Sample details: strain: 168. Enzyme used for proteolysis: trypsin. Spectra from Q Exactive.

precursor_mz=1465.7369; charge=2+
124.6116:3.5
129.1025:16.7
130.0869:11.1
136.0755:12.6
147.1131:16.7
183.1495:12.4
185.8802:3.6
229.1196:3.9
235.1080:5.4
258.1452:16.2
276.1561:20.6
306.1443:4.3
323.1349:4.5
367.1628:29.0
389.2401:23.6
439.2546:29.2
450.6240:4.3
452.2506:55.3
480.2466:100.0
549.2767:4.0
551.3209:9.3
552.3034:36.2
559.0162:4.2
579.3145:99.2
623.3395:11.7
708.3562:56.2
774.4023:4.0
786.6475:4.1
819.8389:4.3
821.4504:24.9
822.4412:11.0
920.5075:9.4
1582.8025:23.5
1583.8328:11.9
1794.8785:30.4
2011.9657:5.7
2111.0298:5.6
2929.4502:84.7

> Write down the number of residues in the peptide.
26 residues long.

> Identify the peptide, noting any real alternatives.
* [Gln->pyro-Glu]-QGTPLVEIVSEPDIRTPEEAYAYLEK, probability 0.99

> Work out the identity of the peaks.
129.1025 = y1-H2O, 130.0869 = y1-NH3, 136.0755 = immonium Y, 147.1131 = y1, 229.1196 = internal VE, 235.1080 = internal AY, 258.1452 = y2-H2O, 276.1561 = y2, 306.1443 = internal AYA, 367.1628 = b4, 389.2401 = y3, 439.2546 = internal PLVE, 452.2506 = a5, 480.2466 = b5, 551.3209 = a6, 552.3034 = y4, 579.3145 = b6, 623.3395 = y5, 708.3562 = b7, 821.4504 = b8, 920.5075 = b9, 1582.8025 = y13, 1794.8785 = y15